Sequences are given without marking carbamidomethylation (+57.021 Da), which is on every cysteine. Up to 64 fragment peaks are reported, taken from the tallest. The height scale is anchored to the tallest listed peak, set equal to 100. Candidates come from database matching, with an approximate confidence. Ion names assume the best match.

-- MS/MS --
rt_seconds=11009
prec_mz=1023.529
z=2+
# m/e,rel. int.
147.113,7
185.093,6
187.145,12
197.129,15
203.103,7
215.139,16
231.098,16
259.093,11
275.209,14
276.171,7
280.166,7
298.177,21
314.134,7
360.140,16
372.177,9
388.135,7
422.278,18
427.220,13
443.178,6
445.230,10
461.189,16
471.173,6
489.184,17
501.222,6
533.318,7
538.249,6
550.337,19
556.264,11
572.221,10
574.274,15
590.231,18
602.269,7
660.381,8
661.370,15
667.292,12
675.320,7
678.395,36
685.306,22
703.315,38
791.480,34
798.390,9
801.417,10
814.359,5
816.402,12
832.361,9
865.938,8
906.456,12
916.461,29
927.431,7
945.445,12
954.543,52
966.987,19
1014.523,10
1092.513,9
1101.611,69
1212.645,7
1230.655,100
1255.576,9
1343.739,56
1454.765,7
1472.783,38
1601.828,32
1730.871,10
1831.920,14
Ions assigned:
  147.11 y1
  185.09 internal TT-H2O
  187.15 a2
  197.13 b2-H2O
  203.10 internal TT
  215.14 b2
  231.10 internal TE
  259.09 internal EE
  275.21 y2
  276.17 internal FK
  298.18 b3-H2O
  360.14 internal TEE
  372.18 internal EEI
  388.14 internal EEE
  422.28 y3
  427.22 b4-H2O
  445.23 b4
  461.19 internal TTEE
  489.18 internal TEEE
  501.22 internal EEEI
  550.34 y4
  556.26 b5-H2O
  574.27 b5
  661.37 y5-NH3
  675.32 a6
  678.40 y5
  685.31 b6-H2O
  703.32 b6
  791.48 y6
  798.39 b7-H2O
  801.42 y12++
  816.40 b7
  865.94 y13++
  916.46 y14++
  927.43 b8-H2O
  945.45 b8
  954.54 y7
  966.99 y15++
  1014.52 precursor-H2O++
  1092.51 b9
  1101.61 y8
  1212.65 y9-H2O
  1230.66 y9
  1255.58 b10
  1343.74 y10
  1454.77 y11-H2O
  1472.78 y11
  1601.83 y12
  1730.87 y13
  1831.92 y14
What it could be:
1. ITTEEEIEFYIQQFKK - 0.99
Modifications: none | Chemical formula: C95H144N20O30 | Calculated mass: 2045.0357 Da | Explained intensity: 89% | Bonds covered: 15 of 15 | Taxon: Mus musculus | Residues the ladder does not order: none

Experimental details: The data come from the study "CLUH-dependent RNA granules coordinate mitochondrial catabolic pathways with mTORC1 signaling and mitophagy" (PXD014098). The biological material was derived from Mus musculus. Conditions of this sample: material: primary hepatocytes; genotype: liver-specific Cluh knockout. Peptides were generated by digestion with trypsin. Measured on Q Exactive (HCD).